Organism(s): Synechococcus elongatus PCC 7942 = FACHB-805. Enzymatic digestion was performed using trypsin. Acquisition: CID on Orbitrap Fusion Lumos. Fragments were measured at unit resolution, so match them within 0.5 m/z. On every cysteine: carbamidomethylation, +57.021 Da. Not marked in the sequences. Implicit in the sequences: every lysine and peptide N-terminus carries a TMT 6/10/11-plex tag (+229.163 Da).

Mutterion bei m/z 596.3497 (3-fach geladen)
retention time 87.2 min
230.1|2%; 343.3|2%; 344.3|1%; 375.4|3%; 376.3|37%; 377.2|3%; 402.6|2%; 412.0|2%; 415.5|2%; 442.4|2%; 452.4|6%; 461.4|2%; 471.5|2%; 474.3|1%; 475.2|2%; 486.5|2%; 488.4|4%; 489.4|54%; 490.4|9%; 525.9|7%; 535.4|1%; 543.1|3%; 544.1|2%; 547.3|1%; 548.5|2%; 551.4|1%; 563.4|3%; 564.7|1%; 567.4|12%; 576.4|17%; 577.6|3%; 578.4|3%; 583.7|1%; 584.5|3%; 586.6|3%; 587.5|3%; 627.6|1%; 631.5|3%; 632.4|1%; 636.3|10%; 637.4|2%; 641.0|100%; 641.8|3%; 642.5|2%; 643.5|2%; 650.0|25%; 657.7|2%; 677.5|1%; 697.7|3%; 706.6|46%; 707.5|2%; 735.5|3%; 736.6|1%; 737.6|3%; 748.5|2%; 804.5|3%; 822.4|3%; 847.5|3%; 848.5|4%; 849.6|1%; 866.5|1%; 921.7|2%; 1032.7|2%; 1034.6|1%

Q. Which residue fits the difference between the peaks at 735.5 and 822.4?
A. Subtraction gives 86.9, which matches the residue mass of serine (S) (87.0).

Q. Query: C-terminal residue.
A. K, lysine.

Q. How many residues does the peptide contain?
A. 12 amino acid residues.

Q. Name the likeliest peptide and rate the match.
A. YASALSVETFLK
Certainty: near certain, 99%

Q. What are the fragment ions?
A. 376.3 = y1, 377.2 = y1 isotope, 412.0 = b6++, 452.4 = b7-H2O++, 489.4 = y2, 490.4 = y2 isotope, 525.9 = b8++, 567.4 = b9-H2O++, 576.4 = b9++, 636.3 = y3, 637.4 = y3 isotope, 641.0 = b10-H2O++, 650.0 = b10++, 706.6 = b11++, 735.5 = b5, 736.6 = b5 isotope, 737.6 = y4, 804.5 = b6-H2O, 822.4 = b6, 848.5 = y5-H2O, 849.6 = y5-H2O isotope

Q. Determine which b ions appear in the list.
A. b5, b6, b8, b9, b10 and b11.

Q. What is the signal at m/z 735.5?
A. At m/z 735.5 the ion is b5, which denotes the first 5 residues (YASAL), charge 1+.